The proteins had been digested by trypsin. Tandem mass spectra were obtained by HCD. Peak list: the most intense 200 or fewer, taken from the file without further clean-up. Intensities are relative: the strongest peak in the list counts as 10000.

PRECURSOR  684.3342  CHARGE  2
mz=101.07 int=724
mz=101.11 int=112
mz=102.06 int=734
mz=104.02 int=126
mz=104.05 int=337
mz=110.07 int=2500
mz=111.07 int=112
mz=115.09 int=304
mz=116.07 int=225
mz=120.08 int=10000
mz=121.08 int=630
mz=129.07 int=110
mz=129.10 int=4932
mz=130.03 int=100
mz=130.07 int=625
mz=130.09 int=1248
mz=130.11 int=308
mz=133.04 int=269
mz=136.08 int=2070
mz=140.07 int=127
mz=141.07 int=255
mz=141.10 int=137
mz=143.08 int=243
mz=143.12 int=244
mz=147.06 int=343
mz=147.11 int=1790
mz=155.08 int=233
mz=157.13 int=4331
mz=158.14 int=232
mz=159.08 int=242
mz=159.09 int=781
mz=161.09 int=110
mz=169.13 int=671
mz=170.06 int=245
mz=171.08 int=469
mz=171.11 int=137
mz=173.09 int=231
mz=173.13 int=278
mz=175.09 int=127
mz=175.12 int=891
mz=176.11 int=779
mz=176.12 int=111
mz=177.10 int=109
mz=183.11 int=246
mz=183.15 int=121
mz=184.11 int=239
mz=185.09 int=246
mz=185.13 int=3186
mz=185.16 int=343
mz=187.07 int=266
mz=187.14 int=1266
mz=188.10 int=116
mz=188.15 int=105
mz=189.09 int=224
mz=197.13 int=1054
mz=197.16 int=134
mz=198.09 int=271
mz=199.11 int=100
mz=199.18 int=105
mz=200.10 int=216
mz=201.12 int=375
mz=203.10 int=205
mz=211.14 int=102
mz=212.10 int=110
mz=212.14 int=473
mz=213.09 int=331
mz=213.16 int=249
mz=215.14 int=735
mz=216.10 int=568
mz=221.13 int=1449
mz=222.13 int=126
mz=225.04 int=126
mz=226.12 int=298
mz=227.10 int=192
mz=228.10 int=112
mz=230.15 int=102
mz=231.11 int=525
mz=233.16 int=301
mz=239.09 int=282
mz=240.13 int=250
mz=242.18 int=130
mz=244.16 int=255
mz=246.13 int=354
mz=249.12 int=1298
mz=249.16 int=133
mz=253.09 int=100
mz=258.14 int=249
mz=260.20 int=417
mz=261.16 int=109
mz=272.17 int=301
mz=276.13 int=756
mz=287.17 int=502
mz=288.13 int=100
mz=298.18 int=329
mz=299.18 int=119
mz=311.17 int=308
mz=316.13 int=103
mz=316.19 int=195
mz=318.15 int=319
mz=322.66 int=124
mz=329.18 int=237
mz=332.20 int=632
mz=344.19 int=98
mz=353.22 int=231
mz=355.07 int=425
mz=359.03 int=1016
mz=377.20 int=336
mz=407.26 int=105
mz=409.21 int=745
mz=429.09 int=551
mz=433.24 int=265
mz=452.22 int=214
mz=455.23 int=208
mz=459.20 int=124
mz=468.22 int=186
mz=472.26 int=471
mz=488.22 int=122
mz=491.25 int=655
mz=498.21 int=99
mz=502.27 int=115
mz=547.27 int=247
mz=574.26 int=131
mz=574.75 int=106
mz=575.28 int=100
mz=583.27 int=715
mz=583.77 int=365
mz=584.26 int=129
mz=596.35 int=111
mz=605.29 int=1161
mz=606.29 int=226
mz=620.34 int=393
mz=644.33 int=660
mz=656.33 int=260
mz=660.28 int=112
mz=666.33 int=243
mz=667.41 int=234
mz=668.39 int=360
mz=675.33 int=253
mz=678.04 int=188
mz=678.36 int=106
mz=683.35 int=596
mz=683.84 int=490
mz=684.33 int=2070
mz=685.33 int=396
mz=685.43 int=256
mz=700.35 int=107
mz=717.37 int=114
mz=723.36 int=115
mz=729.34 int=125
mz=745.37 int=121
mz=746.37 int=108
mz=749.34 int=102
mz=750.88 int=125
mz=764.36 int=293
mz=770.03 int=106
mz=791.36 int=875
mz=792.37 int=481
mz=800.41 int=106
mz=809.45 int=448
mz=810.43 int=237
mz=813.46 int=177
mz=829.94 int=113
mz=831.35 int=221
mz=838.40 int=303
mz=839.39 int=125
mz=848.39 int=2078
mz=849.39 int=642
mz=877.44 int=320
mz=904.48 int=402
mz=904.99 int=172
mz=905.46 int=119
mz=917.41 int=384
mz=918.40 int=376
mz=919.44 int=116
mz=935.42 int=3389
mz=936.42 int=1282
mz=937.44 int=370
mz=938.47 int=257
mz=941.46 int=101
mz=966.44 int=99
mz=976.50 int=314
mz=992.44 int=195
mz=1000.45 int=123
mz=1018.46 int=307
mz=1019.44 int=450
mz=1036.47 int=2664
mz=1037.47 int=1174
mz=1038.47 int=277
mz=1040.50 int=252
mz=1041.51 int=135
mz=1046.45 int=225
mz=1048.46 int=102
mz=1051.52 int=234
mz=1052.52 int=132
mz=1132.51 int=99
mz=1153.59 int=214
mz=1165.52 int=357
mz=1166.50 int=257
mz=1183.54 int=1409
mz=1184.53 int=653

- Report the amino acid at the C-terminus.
  It is lysine (K).

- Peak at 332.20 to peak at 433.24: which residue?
  Gap: 101.04 | Match: threonine (T) | Residue mass: 101.05

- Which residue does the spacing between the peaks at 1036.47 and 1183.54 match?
  Here the gap is 147.07, a match for phenylalanine (F) with its residue mass of 147.07.

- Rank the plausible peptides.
    ALFTSGWNNTEK (confidence 0.99)

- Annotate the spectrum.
  K immonium 101.11
E immonium 102.06
F immonium 120.08
F immonium+i 121.08
y1-H2O 129.10
y1-NH3 130.09
y1 147.11
a2 157.13
a2+i 158.14
W immonium 159.09
TS-CO internal 161.09
TS-H2O internal 171.08
b2 185.13
NT-CO internal 188.10
TS internal 189.09
NT-H2O internal 198.09
NT internal 216.10
FT-CO internal 221.13
FT-CO internal+i 222.13
FT-H2O internal 231.11
LF-CO internal 233.16
FT internal 249.12
y2-H2O 258.14
LF internal 261.16
b3 332.20
y3 377.20
b4 433.24
y8-H2O²⁺ 459.20
y8²⁺ 468.22
y4 491.25
b5-H2O 502.27
y10-H2O²⁺ 583.27
y10-H2O²⁺+i 583.77
y10-H2O²⁺+2i 584.26
y5 605.29
y5+i 606.29
precursor-H2O²⁺ 675.33
precursor²⁺ 684.33
b7-H2O 745.37
b7-H2O+i 746.37
y6 791.36
y6+i 792.37
y7 848.39
y7+i 849.39
y8-H2O 917.41
y8-NH3 918.40
y8 935.42
y8+i 936.42
y9-H2O 1018.46
y9-NH3 1019.44
y9 1036.47
y9+i 1037.47
y9+2i 1038.47
y10-H2O 1165.52
y10-NH3 1166.50
y10 1183.54
y10+i 1184.53

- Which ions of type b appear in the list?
  b2, b3 and b4.

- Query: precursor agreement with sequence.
  Against the calculated m/z of 684.3331, the error is +1.5 ppm.

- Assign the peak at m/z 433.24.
  m/z 433.24 is b4: the first 4 residues (ALFT), charge 1+.

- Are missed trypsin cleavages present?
  No.